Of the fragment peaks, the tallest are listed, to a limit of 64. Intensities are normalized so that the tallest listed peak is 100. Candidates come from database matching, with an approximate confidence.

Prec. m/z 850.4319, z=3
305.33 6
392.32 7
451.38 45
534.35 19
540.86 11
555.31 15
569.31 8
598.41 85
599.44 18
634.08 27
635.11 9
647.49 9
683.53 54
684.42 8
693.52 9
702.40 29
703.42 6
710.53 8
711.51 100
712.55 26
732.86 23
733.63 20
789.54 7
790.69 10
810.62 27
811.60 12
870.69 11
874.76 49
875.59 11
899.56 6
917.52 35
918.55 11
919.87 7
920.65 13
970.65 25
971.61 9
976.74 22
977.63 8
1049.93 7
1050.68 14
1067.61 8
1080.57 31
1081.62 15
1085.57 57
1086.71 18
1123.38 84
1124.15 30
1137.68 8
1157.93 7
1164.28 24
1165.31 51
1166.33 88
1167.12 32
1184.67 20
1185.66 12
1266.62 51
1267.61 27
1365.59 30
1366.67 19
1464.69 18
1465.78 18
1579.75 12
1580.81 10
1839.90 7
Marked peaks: b1 at 392.32, y1 at 451.38, b6++ at 540.86, b2 at 555.31, b7++ at 569.31, y2 at 598.41, y2 13C at 599.44, b8++ or y8-NH3++ at 634.08, b9++ at 683.53, y3-H2O at 693.52, b3 at 702.40, b3 13C at 703.42, y3 at 711.51, y3 13C at 712.55, b10++ at 732.86, b4 at 789.54, b11++ at 790.69, y4 at 810.62, y4 13C at 811.60, b12++ at 870.69, b5-H2O at 899.56, b5 at 917.52, b5 13C at 918.55, b13++ at 919.87, y5 at 970.65, y5 13C at 971.61, b14++ at 976.74, b15++ at 1049.93, y6-H2O at 1067.61, b6 at 1080.57, b6 13C at 1081.62, y6 at 1085.57, y6 13C at 1086.71, b7 at 1137.68, y7 at 1184.67, y7 13C at 1185.66, b8 at 1266.62, b8 13C at 1267.61, b9 at 1365.59, b9 13C at 1366.67, b10 at 1464.69, b10 13C at 1465.78, b11 at 1579.75, b11 13C at 1580.81
Best candidate: (+304.21)-SYFSQYGEVVDC(+57.02)VIM(+15.99)K(+304.21) (secure)
Modified residues: an iTRAQ 8-plex tag on the N-terminus, carbamidomethylation on C12, oxidation on M15 and an iTRAQ 8-plex tag on K16 | Monoisotopic mass: 2548.2803 Da | Precursor mass error: -2.5 ppm | Matched intensity: 67% | Bonds covered: 15 of 15 | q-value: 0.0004 | Protein match: DAZ associated protein 1 (Dazap1, A0A8I6ANV1) | Residues: 59-74 | Residues whose order the peaks leave open: none

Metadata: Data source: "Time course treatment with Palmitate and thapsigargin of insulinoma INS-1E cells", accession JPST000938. The sample was prepared from Rattus rattus. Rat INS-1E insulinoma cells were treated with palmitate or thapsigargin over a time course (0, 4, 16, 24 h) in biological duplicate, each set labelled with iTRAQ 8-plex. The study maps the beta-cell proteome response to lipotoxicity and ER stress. Sample details: material: INS-1E insulinoma cells; strain: INS-1E. The digestion used trypsin. Spectra from LTQ Orbitrap Velos, fragmentation method CID. Expect fragment mass errors of up to 0.5 m/z.